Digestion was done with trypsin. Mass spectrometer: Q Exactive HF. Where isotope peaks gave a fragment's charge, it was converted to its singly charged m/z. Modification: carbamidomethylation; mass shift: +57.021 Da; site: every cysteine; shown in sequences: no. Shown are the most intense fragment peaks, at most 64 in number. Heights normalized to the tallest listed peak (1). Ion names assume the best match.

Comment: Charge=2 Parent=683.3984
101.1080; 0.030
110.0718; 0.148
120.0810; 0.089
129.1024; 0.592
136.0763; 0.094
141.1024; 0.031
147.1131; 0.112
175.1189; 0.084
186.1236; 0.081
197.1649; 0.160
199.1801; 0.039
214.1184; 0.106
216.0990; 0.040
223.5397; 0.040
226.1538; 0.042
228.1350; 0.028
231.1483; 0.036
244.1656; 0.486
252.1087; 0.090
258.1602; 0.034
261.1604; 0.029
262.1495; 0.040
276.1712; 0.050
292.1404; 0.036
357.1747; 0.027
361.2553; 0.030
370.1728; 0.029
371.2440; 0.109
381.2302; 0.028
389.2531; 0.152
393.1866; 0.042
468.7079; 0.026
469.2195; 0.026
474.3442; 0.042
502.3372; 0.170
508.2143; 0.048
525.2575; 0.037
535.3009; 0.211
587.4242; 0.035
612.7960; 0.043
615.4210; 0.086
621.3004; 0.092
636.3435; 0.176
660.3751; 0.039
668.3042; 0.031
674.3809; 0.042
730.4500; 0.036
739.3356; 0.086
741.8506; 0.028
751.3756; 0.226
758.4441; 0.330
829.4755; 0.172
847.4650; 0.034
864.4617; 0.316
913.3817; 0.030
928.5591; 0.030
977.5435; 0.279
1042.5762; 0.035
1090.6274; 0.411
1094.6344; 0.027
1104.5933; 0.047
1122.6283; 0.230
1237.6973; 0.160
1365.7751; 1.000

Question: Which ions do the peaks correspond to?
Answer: 147.1131 = y1 +K, 244.1656 = y2 +P, 381.2302 = y3 +H, 535.3009 = y5 +PG, 636.3435 = y6 +T, 751.3756 = y7 +D, 864.4617 = y8 +I, 977.5435 = y9 +L, 1090.6274 = y10 +L, 1237.6973 = y11 +F, 276.1712 = b2 +KF, 389.2531 = b3 +L, 502.3372 = b4 +L, 615.4210 = b5 +I, 730.4500 = b6 +D, 928.5591 = b8 +TP, 1122.6283 = b10 +GH, 129.1024 = y1-H2O, 226.1538 = y2-H2O, 258.1602 = b2-H2O, 371.2440 = b3-H2O, 101.1080 = a1, 361.2553 = a3, 474.3442 = a4, 1094.6344 = a10, 261.1604 = int(FL), 292.1404 = int(PGH), 393.1866 = int(TPGH), 110.0718 = imm. H, 120.0810 = imm. F

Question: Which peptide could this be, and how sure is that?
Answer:
  KFLLIDTPGHPK, 0.99

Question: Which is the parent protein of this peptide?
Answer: Signal recognition particle receptor subunit beta (SMACR_09603, A0A8S8ZKY3), residues 159 to 170.

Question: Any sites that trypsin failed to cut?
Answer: 1 missed, following K1.

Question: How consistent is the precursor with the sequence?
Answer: Against the calculated m/z of 683.3981, the error is +0.5 ppm.